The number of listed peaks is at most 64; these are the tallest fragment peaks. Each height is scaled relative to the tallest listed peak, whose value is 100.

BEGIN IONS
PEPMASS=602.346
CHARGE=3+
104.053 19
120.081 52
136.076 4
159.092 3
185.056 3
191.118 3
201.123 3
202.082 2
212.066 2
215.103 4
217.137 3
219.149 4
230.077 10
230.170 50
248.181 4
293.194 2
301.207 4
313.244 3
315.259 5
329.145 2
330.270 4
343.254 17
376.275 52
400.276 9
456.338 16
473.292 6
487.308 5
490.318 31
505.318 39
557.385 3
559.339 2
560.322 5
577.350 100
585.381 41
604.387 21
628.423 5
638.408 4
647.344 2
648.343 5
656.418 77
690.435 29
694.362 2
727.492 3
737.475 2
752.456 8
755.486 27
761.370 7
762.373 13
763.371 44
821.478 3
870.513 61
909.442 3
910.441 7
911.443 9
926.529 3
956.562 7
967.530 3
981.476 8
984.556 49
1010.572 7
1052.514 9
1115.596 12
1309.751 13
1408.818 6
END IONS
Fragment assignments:
mz,ion
104.053,M immonium
201.123,int LS
202.082,int SN
215.103,int VD
230.077,int DN
230.170,whole tag
315.259,a1
329.145,int VDN
343.254,b1
376.275,y1
456.338,b2
473.292,y2-NH3
490.318,y2
557.385,a3
559.339,y3-H2O
560.322,y3-NH3
577.350,y3
585.381,b3
628.423,a4
638.408,b4-H2O
656.418,b4
690.435,y4
727.492,a5
737.475,b5-H2O
755.486,b5
821.478,y5
870.513,b6
956.562,a7
967.530,b7-NH3
984.556,b7
1115.596,b8
Best match: (+229.16)-LIEAVDNMLSNK(+229.16)
Confidence in the match: 99%
Modifications: a TMT 6/10/11-plex tag on the N-terminus and a TMT 6/10/11-plex tag on K12
Elemental formula: C73[13C]8H139N17[15N]2O24S
Calculated mass: 1804.0170 Da
Explained intensity: 68%
Bond coverage: 11 of 11
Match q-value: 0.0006
Measured neutral mass: 1804.016 Da

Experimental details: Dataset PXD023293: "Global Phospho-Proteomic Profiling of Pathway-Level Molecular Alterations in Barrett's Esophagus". Sample: Homo sapiens. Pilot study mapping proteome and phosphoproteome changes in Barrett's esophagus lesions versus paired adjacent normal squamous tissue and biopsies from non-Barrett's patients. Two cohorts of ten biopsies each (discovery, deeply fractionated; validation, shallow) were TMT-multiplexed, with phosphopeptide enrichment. Sample details: material: esophageal biopsy; multiplexed: Barrett's esophagus, paired adjacent normal and non-Barrett's control biopsies. Proteolytic enzyme: trypsin. The spectra were recorded on Q Exactive HF-X. These are deconvoluted peaks, so an ion of higher charge, the precursor included, can appear at its 1+ m/z.